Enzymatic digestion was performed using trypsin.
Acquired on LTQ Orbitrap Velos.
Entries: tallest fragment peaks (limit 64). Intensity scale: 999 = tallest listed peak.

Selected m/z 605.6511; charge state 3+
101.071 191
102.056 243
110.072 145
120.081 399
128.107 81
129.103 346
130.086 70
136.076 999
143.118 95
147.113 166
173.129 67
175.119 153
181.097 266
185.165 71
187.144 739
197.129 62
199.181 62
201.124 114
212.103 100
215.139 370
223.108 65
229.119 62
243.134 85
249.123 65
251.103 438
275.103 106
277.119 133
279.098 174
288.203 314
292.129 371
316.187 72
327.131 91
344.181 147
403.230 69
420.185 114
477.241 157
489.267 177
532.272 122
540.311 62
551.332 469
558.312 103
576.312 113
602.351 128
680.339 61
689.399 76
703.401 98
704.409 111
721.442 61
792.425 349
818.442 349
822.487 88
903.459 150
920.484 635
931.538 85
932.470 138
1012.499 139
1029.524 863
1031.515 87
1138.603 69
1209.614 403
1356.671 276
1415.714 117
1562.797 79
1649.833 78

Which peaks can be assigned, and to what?
102.056 imm E
129.103 y1-H2O
130.086 y1-NH3
147.113 y1
187.144 a2
197.129 b2-H2O
215.139 b2
316.187 b3
327.131 internal PND
344.181 internal TLE
489.267 y4
558.312 b5
602.351 y5
703.401 y6
932.470 y8
1012.499 y9-NH3
1029.524 y9

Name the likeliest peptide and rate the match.
TITLEVEPNDTIENVK 99%